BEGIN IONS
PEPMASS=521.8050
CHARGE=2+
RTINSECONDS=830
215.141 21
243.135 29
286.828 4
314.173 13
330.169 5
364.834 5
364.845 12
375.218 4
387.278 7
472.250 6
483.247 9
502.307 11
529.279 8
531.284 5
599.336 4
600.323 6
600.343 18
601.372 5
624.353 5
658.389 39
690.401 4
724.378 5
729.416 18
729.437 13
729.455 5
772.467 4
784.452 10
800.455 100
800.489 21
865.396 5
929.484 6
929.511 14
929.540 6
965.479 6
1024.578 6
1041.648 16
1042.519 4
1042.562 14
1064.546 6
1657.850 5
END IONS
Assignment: LEAAGVDIVR
Conf.: 0.90
Modifications: none | Chemical formula: C45H79N13O15 | Mass error: +13.0 ppm | Share of listed intensity explained: 53% | Backbone bonds with an ion: 7 of 9 | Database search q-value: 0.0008
Peak assignments: y8 = 800.455, y6 = 658.389, b2 = 243.135, a2 = 215.141, y7 = 729.416, y9 = 929.511, b3 = 314.173, y4 = 502.307, y3 = 387.278, y5 = 601.372

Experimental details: The protease used was trypsin. Mass spectrometer used: Q Exactive HF.